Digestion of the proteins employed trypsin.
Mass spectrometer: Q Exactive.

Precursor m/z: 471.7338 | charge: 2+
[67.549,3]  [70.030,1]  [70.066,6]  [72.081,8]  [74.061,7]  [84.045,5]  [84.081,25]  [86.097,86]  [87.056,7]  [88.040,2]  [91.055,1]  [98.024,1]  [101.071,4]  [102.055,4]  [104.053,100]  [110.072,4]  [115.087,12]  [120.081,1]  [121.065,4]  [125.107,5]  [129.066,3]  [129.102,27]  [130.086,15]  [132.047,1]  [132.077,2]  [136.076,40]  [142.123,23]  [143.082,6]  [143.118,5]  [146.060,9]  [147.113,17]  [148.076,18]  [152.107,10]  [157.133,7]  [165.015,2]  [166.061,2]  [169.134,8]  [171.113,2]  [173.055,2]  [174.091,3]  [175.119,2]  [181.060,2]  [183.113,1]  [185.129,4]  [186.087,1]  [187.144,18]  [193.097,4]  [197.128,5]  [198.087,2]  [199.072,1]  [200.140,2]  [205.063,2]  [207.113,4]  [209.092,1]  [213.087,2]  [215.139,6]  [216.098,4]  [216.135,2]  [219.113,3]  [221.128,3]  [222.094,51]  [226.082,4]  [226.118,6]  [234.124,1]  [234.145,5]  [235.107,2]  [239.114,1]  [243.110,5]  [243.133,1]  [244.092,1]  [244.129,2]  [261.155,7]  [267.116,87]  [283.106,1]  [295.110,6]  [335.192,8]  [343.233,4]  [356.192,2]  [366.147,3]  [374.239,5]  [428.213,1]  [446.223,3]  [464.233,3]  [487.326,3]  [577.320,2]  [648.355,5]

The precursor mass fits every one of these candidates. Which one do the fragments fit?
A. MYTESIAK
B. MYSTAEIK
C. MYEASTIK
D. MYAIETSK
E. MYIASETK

Answer: D, MYAIETSK.

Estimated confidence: 99%
Matched peaks: immonium T at 74.06, immonium E-H2O at 84.05, immonium K-NH3 at 84.08, immonium L/I at 86.10, immonium E at 102.06, immonium M at 104.05, y1-H2O at 129.10, y1-NH3 at 130.09, immonium Y at 136.08, y1 at 147.11, int(AI-CO) at 157.13, int(AI) at 185.13, int(YA-CO) at 207.11, int(IE-CO) at 215.14, y2-H2O at 216.14, y2 at 234.15, int(YA) at 235.11, int(IE) at 243.13, a2 at 267.12, b2 at 295.11, y3 at 335.19, b3 at 366.15, y4-H2O at 446.22, y4 at 464.23, y5 at 577.32, y6 at 648.36